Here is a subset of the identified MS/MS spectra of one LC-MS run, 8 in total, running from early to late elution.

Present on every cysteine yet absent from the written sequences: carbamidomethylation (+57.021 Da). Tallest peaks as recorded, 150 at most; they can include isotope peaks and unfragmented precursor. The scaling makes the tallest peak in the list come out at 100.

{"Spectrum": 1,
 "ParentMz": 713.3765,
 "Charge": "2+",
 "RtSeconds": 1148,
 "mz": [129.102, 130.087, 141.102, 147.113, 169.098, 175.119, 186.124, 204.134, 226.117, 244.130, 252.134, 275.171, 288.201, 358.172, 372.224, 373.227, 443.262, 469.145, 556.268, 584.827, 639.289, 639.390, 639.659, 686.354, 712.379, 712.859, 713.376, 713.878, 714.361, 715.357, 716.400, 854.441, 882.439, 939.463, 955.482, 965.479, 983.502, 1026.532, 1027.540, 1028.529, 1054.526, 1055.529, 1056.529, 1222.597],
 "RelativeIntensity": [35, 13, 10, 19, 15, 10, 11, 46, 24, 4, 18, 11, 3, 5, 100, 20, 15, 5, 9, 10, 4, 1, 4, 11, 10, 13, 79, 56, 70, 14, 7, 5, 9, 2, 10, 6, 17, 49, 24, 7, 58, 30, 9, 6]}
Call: RAAAGESAPATAPAGK
Match probability: 90%
Chemical formula: C59H100N20O21; Intensity explained: 73%; Bond coverage: 6 of 15
Marked peaks: 372.224 [y4] | 713.376 [precursor^2+] | 1054.526 [b12] | 713.878 [precursor^2+ M+1] | 1026.532 [a12] | 204.134 [y2] | 129.102 [y1-H2O] | 1055.529 [b12 M+1] | 226.117 [internal PAG] | 1027.540 [a12 M+1] | 373.227 [y4 M+1] | 147.113 [y1] | 443.262 [y5] | 169.098 [internal AP] | 130.087 [y1-NH3] | 275.171 [y3] | 186.124 [y2-H2O] | 141.102 [internal AP-CO] | 1056.529 [b12 M+2] | 882.439 [b10] | 965.479 [b11-H2O] | 244.130 [internal ATA]

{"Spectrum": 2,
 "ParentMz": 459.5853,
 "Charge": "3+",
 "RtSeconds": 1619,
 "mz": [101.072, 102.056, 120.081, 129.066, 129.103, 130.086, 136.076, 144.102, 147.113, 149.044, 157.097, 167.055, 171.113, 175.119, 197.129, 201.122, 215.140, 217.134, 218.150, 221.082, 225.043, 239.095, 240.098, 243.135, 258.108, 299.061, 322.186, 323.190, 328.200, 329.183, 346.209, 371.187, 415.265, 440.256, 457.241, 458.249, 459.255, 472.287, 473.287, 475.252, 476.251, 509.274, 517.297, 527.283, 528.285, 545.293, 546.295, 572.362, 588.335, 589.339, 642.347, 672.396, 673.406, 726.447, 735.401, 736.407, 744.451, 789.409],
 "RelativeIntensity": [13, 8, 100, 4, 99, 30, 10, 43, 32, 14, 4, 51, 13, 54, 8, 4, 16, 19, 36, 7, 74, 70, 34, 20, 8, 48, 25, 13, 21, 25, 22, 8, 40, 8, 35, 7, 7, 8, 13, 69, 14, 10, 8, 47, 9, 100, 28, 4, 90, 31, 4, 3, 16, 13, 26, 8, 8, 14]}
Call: KLESSPFIEQAK
Match probability: 99%
Chemical formula: C62H101N15O20; Intensity explained: 62%; Bond coverage: 7 of 11
Marked peaks: 545.293 [b5] | 120.081 [immonium F] | 129.103 [y1-H2O] | 588.335 [y5] | 475.252 [y4] | 527.283 [b5-H2O] | 218.150 [y2] | 457.241 [y4-H2O] | 240.098 [internal EQ-H2O] | 147.113 [y1] | 589.339 [y5 M+1] | 130.086 [y1-NH3] | 546.295 [b5 M+1] | 735.401 [y6] | 329.183 [y3-NH3] | 346.209 [y3] | 328.200 [y3-H2O] | 243.135 [internal LE] | 215.140 [internal LE-CO] | 476.251 [y4 M+1] | 789.409 [b7] | 101.072 [immonium Q] | 528.285 [b5-H2O M+1] | 258.108 [internal EQ] | 102.056 [immonium E] | 440.256 [b4-H2O] | 517.297 [a5] | 736.407 [y6 M+1] | 642.347 [b6] | 201.122 [y2-NH3]

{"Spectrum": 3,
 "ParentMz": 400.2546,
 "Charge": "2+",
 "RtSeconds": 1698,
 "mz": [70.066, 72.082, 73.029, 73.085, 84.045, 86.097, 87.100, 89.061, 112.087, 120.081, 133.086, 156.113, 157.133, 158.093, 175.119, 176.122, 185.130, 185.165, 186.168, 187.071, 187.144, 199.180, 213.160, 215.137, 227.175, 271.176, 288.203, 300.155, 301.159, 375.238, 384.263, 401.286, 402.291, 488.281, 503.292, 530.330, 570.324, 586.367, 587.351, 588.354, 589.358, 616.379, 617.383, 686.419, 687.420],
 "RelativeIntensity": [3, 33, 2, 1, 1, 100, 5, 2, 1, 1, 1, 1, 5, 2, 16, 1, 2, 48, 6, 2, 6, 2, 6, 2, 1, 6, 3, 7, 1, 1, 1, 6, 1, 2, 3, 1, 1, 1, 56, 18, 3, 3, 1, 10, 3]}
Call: LVGEIIR
Match probability: 99%
Chemical formula: C36H66N10O10; Intensity explained: 89%; Bond coverage: 5 of 6
Marked peaks: 86.097 [immonium L/I] | 587.351 [y5] | 185.165 [a2] | 72.082 [immonium V] | 588.354 [y5 M+1] | 175.119 [y1] | 686.419 [y6] | 300.155 [internal GEI] | 271.176 [y2-NH3] | 213.160 [b2] | 186.168 [a2 M+1] | 87.100 [immonium L/I M+1] | 589.358 [y5 M+2] | 288.203 [y2] | 687.420 [y6 M+1] | 187.071 [internal GE] | 199.180 [internal II-CO] | 158.093 [y1-NH3] | 530.330 [y4] | 570.324 [y5-NH3] | 384.263 [y3-NH3] | 73.085 [immonium V M+1] | 112.087 [immonium R-NH3] | 301.159 [internal GEI M+1] | 84.045 [immonium E-H2O] | 227.175 [internal II] | 176.122 [y1 M+1]

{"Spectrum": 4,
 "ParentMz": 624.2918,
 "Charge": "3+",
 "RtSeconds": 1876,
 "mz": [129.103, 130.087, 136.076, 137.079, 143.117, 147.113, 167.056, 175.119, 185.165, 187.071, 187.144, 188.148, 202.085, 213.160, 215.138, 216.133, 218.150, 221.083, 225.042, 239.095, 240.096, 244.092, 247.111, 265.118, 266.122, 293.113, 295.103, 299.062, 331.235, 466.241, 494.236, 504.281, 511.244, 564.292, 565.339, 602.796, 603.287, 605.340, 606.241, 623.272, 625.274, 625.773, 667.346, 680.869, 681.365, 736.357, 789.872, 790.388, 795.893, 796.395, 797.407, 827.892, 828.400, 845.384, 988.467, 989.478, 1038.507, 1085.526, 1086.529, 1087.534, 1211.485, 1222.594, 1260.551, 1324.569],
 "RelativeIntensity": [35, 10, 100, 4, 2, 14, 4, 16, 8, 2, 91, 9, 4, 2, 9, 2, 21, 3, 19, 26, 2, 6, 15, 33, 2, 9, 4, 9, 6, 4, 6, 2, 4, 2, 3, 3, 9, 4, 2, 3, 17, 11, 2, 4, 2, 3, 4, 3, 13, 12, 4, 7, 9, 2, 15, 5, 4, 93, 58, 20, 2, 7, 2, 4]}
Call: YEDAGLHPGYTYSLER
Match probability: 90%
Chemical formula: C84H119N21O28; Intensity explained: 48%; Bond coverage: 7 of 15
Marked peaks: 136.076 [immonium Y] | 1085.526 [y9] | 1086.529 [y9 M+1] | 265.118 [a2] | 1087.534 [y9 M+2] | 175.119 [y1] | 988.467 [y8] | 293.113 [b2] | 603.287 [y10-NH3^2+] | 1222.594 [y10] | 244.092 [internal DAG] | 989.478 [y8 M+1] | 137.079 [immonium Y M+1] | 789.872 [y14^2+] | 602.796 [y10-H2O^2+] | 504.281 [y4] | 667.346 [y5] | 187.071 [internal DA] | 266.122 [a2 M+1] | 845.384 [y15-H2O^2+]

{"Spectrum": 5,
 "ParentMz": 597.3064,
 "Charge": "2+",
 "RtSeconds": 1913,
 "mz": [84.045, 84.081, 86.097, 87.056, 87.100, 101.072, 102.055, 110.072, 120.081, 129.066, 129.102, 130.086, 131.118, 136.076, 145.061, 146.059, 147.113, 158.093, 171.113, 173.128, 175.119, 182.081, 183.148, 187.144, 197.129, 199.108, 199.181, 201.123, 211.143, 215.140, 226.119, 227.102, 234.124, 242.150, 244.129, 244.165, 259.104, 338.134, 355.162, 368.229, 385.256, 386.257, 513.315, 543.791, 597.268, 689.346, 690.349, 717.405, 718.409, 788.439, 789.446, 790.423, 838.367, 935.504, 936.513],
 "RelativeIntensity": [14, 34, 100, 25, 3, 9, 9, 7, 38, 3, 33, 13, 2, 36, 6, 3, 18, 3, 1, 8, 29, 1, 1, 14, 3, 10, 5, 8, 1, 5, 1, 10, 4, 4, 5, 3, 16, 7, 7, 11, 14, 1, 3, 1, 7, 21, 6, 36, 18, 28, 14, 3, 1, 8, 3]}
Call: SGNFAGFQPLR
Match probability: 99%
Chemical formula: C54H80N16O15; Intensity explained: 57%; Bond coverage: 7 of 10
Marked peaks: 86.097 [immonium L/I] | 120.081 [immonium F] | 717.405 [y6] | 175.119 [y1] | 788.439 [y7] | 87.056 [immonium N] | 718.409 [y6 M+1] | 259.104 [b3] | 789.446 [y7 M+1] | 84.045 [immonium Q-NH3] | 385.256 [y3] | 368.229 [y3-NH3] | 101.072 [immonium Q] | 935.504 [y8] | 145.061 [b2] | 158.093 [y1-NH3] | 936.513 [y8 M+1] | 513.315 [y4] | 129.066 [internal AG] | 87.100 [immonium L/I M+1] | 211.143 [internal PL] | 226.119 [internal QP] | 386.257 [y3 M+1] | 183.148 [internal PL-CO]

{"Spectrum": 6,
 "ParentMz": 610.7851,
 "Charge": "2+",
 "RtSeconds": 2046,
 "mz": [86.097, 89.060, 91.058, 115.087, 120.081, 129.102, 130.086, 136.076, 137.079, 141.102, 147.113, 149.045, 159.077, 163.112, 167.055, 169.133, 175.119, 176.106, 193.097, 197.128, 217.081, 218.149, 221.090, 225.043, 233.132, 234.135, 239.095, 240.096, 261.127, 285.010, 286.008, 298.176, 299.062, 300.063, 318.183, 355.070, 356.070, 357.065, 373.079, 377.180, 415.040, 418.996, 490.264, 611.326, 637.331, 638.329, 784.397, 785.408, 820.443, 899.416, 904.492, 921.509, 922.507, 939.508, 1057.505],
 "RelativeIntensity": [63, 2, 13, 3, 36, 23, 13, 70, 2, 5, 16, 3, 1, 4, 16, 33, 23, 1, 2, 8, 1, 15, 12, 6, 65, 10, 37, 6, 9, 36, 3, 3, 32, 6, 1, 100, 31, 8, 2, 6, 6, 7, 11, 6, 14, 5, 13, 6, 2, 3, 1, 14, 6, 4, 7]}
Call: YGTDFFISDR
Match probability: 99%
Chemical formula: C56H77N13O18; Intensity explained: 33%; Bond coverage: 8 of 9
Marked peaks: 136.076 [immonium Y] | 86.097 [immonium L/I] | 120.081 [immonium F] | 175.119 [y1] | 637.331 [y5] | 784.397 [y6] | 221.090 [b2] | 490.264 [y4] | 1057.505 [y9] | 785.408 [y6 M+1] | 377.180 [y3] | 638.329 [y5 M+1] | 899.416 [y7] | 137.079 [immonium Y M+1] | 193.097 [a2]

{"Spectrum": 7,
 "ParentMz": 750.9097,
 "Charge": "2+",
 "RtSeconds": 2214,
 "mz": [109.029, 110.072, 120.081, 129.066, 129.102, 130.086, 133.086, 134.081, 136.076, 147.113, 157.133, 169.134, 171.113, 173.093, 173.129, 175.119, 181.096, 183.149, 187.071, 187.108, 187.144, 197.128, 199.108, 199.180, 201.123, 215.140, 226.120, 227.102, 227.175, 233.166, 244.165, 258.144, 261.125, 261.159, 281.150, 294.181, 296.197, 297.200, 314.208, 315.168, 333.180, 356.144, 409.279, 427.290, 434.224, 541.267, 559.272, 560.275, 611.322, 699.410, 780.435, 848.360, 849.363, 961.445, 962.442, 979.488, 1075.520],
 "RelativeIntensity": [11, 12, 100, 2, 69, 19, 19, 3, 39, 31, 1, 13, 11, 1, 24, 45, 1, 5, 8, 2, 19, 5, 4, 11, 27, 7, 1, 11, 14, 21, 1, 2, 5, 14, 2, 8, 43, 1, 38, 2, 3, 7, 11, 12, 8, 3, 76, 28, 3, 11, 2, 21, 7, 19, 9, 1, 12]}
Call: LSLLLISSDPEEGK
Match probability: 99%
Chemical formula: C66H113N15O24; Intensity explained: 51%; Bond coverage: 8 of 13
Marked peaks: 559.272 [y5] | 129.102 [y1-H2O] | 296.197 [b3-H2O] | 314.208 [b3] | 147.113 [y1] | 560.275 [y5 M+1] | 201.123 [b2] | 173.129 [a2] | 848.360 [y8] | 130.086 [y1-NH3] | 961.445 [y9] | 427.290 [b4] | 409.279 [b4-H2O] | 962.442 [y9 M+1] | 849.363 [y8 M+1] | 356.144 [internal PEE] | 333.180 [y3] | 541.267 [y5-H2O] | 187.108 [y2-NH3] | 315.168 [y3-H2O] | 297.200 [b3-H2O M+1]

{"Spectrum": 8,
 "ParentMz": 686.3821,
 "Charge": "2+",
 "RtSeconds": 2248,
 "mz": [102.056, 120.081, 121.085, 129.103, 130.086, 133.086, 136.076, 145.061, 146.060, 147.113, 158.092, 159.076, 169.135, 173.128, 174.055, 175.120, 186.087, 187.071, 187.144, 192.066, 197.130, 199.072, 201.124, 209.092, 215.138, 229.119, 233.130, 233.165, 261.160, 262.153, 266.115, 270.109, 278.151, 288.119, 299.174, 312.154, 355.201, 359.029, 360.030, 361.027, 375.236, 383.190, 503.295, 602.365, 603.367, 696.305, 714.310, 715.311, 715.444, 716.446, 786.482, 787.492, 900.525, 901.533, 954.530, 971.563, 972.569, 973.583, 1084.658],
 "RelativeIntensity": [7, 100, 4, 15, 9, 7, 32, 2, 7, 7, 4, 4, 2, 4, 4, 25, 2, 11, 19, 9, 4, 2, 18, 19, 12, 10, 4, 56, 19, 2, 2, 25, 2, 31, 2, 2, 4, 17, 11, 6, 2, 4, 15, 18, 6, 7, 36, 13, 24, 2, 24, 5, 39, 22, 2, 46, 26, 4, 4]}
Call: ADTLANALVQLSR
Match probability: 99%
Chemical formula: C58H102N18O20; Intensity explained: 42%; Bond coverage: 11 of 12
Marked peaks: 971.563 [y9] | 900.525 [y8] | 288.119 [b3] | 972.569 [y9 M+1] | 175.120 [y1] | 270.109 [b3-H2O] | 786.482 [y7] | 715.444 [y6] | 901.533 [y8 M+1] | 602.365 [y5] | 503.295 [y4] | 187.071 [b2] | 603.367 [y5 M+1] | 787.492 [y7 M+1] | 158.092 [y1-NH3] | 1084.658 [y10] | 159.076 [a2] | 383.190 [b4-H2O] | 716.446 [y6 M+1] | 375.236 [y3] | 299.174 [internal LAN] | 262.153 [y2] | 954.530 [y9-NH3]

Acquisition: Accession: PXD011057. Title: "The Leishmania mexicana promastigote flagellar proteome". The origin of the sample is Leishmania mexicana MHOM/GT/2001/U1103. Calcium shock and shearing, sucrose gradient centrifugation, 1% octylglucoside soluble/insoluble split; SDS-PAGE lanes cut into eight gel slices, TCEP/iodoacetamide, PNGase F deglycosylation, trypsin digestion, C18 desalting; Ultimate 3000 RSLCnano coupled to Q Exactive Orbitrap. The sample: run type: fraction series; time: promastigote stage; material: deflagellated cell bodies; extract: detergent-soluble (1% octylglucoside supernatant); fraction: gel slice 3. The proteins underwent trypsin digestion. Spectrometer: Q Exactive.